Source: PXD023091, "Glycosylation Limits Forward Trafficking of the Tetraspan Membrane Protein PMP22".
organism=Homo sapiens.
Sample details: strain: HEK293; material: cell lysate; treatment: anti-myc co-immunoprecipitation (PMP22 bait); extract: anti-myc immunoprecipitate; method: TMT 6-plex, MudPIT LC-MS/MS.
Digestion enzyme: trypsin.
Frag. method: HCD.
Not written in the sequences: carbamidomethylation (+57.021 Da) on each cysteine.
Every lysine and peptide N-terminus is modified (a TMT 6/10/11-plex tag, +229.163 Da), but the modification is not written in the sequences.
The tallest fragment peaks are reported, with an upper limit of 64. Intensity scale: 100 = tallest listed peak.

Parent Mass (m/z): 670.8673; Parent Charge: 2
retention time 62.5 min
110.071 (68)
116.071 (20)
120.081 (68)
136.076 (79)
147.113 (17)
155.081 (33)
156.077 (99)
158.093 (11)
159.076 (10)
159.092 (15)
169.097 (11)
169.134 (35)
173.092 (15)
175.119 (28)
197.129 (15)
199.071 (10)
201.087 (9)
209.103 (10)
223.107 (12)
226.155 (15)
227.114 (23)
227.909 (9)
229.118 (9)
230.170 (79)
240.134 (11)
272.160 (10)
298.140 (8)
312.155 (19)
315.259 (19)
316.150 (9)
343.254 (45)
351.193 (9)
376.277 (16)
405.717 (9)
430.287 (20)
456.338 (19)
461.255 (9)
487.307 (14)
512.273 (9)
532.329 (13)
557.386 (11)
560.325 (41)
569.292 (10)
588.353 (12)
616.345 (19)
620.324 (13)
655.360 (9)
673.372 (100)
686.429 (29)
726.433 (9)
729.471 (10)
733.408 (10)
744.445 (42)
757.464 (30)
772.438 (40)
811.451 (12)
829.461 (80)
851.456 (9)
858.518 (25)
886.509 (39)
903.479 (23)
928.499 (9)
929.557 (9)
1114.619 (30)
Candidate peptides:
#1 ILTEAEIDAH [99%]
PTMs: only the fixed ones; Mass error: +1.1 ppm; Bonds covered: 8 of 9; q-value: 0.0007; Protein: Proteasome subunit alpha type-6 (PSMA6, P60900); Residues: 229-238; Cleavage: one end was not made by the enzyme; Residues the ladder does not order: I7-D8
Annotated peaks: 110.07 immonium H, 156.08 y1, 209.10 y2-H2O, 227.11 y2, 230.17 whole tag, 315.26 a1, 343.25 b1, 456.34 b2, 557.39 b3, 686.43 b4, 729.47 a5, 757.46 b5, 858.52 a6, 886.51 b6, 1114.62 b8